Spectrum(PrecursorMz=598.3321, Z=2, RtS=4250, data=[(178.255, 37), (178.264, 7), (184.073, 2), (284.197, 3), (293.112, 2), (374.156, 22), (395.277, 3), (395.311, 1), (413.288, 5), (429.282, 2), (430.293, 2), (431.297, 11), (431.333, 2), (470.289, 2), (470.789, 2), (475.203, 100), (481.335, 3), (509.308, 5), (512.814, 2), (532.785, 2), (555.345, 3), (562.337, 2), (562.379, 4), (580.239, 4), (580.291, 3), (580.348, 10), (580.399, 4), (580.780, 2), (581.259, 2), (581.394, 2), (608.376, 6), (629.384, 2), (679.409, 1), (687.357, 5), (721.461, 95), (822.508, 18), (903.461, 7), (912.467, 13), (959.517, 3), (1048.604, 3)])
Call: LGIPQVITPEE
Confidence: 0.99
Theoretical neutral mass: 1194.6496 Da
Intensity explained: 67%
Backbone bonds with an ion: 6 of 10
From protein: Filamin-A (FLNA, P21333)
Location: 236-246
Taxon: Homo sapiens
Precursor neutral mass: 1194.650 Da
Residues the ladder does not order: L1-I3, P4-Q5, P9-E10
Fragment matches:
- b3, 284.20
- y3, 374.16
- y4, 475.20
- b5, 509.31
- b6, 608.38
- y6, 687.36
- b7, 721.46
- b8, 822.51
- y8, 912.47
- b10, 1048.60

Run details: This sample is of Homo sapiens origin. Recorded for this sample: material: brain tumor tissue; clinical group: medulloblastoma; extract: HLA class I immunoprecipitation (W6/32). Enzyme field: none; sample not digested. Recorded with CID fragmentation (instrument: Orbitrap Fusion Lumos).